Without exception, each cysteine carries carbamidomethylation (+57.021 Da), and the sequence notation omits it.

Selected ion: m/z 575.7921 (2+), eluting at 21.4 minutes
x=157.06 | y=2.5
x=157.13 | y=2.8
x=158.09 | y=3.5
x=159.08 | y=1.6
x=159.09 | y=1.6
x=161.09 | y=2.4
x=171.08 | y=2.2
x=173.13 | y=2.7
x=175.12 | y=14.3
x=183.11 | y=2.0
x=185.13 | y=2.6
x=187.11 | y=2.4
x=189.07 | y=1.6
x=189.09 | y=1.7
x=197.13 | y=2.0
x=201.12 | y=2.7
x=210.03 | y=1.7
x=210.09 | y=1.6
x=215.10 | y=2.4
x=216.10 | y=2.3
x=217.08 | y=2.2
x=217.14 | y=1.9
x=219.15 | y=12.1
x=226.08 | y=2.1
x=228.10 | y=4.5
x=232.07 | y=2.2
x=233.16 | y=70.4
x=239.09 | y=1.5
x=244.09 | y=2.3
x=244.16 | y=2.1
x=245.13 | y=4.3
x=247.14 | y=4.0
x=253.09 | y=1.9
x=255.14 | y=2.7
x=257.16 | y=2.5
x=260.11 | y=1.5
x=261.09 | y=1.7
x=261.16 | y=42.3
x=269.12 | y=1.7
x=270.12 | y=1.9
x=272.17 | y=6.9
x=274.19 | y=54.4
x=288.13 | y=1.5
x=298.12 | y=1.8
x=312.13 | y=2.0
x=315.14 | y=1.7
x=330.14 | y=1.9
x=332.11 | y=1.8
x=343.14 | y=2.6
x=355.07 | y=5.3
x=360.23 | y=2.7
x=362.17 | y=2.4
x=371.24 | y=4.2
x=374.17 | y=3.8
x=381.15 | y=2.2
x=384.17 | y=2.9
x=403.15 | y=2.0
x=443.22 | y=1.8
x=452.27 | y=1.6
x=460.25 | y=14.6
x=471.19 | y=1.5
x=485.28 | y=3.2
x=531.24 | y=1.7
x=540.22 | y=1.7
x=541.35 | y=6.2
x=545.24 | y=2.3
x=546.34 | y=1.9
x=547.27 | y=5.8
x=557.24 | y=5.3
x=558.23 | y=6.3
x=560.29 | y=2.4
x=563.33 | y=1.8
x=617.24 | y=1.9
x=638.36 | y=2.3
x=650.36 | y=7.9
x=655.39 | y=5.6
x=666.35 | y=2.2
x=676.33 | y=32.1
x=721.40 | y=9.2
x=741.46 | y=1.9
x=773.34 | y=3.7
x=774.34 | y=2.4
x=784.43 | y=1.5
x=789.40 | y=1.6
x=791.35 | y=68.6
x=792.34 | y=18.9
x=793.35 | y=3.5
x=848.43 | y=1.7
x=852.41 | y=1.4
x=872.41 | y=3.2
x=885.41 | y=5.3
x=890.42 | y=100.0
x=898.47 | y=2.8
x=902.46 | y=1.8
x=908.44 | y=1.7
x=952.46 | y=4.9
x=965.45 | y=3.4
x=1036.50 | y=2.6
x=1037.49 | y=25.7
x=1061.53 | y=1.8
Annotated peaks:
  890.42 y8
  233.16 a2
  791.35 y7
  274.19 y2
  261.16 b2
  676.33 y6
  1037.49 y9
  460.25 y4
  175.12 y1
  219.15 internal FV-CO
  247.14 internal FV
  773.34 y7-H2O
  158.09 y1-NH3
  872.41 y8-H2O
  360.23 b3
  257.16 y2-NH3
  215.10 internal VD
  187.11 internal VD-CO
  362.17 internal FVD
  217.08 internal DT
  403.15 internal DTDA
  332.11 internal DTD
  189.09 internal DT-CO
Proposed peptide: IFVDTDADVR
ID confidence: almost certain
Competing matches: none close
Matched intensity: 67%
Stretches of unproven order: T5-D6, A7-D8

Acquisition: Biological source: Nicotiana benthamiana. Experimental condition: material: leaf; treatment: AZD-8055 (TOR inhibitor); dose: 10 µM. The digestion used trypsin. Mass spectrometer: Q Exactive. Fragmentation method: HCD.